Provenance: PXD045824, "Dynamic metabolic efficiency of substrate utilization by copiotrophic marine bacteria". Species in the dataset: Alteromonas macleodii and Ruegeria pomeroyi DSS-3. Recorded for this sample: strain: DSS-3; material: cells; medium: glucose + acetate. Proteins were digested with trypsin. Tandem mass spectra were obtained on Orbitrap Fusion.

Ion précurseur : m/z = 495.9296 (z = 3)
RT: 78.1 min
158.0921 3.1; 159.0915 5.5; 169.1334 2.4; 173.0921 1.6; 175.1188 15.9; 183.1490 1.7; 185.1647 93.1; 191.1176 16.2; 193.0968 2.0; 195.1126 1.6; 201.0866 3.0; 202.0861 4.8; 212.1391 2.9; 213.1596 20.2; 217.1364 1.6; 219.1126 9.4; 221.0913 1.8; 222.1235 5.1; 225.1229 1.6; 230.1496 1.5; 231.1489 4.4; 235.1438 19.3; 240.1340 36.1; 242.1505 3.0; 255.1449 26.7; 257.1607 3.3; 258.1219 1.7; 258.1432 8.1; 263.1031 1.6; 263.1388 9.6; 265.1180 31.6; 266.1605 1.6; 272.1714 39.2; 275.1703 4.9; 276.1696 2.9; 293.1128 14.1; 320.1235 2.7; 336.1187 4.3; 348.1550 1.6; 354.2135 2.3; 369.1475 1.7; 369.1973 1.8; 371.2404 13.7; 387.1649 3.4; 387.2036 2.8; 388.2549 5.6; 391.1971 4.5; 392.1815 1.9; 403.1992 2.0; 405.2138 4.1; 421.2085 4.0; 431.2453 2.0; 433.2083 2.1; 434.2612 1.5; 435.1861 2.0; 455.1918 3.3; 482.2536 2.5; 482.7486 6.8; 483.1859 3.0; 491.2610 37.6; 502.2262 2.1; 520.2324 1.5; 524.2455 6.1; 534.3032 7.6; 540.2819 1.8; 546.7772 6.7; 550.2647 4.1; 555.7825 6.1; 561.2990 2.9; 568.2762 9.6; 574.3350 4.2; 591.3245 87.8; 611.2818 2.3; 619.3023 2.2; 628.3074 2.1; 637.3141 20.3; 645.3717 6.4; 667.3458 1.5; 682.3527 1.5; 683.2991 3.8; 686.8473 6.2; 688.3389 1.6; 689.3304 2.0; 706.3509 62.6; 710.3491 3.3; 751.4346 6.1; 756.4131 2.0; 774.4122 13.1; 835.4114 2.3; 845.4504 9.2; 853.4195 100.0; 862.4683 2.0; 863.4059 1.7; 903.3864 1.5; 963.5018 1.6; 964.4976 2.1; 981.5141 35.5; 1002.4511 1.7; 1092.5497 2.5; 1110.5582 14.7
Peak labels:
175.1188	y1 +R
272.1714	y2 +P
371.2404	y3 +V
534.3032	y4 +Y
591.3245	y5 +G
706.3509	y6 +D
853.4195	y7 +F
981.5141	y8 +K
491.2610	y8^2
1110.5582	y9 +E
555.7825	y9^2
637.3141	y10^2 +Y
686.8473	y11^2 +V
213.1596	b2 +IV
158.0921	y1-NH3
255.1449	y2-NH3
354.2135	y3-NH3
688.3389	y6-H2O
689.3304	y6-NH3
835.4114	y7-H2O
963.5018	y8-H2O
482.2536	y8-H2O^2
482.7486	y8-NH3^2
1092.5497	y9-H2O
546.7772	y9-H2O^2
628.3074	y10-H2O^2
185.1647	a2
193.0968	int GY-CO
221.0913	int GY
230.1496	int EK-CO
235.1438	int VY-CO
240.1340	int EK-H2O
258.1432	int EK
263.1031	int FD
263.1388	int VY
265.1180	int YE-CO
276.1696	int KF
293.1128	int YE
320.1235	int FDG
336.1187	int DGY
387.2036	int EKF-H2O
391.1971	int KFD
392.1815	int VYE
403.1992	int YEK-H2O
405.2138	int EKF
421.2085	int YEK
435.1861	int DGYV
483.1859	int FDGY
568.2762	int YEKF
Proposed sequence: IVYEKFDGYVPR
Probability: 99%
Mass error: +0.4 ppm | Bonds covered: 11 of 11 | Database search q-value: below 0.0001 | Protein match: Oligopeptide ABC transporter, periplasmic oligopeptide-binding protein (SPO1210, Q5LU48) | Location: 208-219 | Taxon: Ruegeria pomeroyi | Order taken from the database: none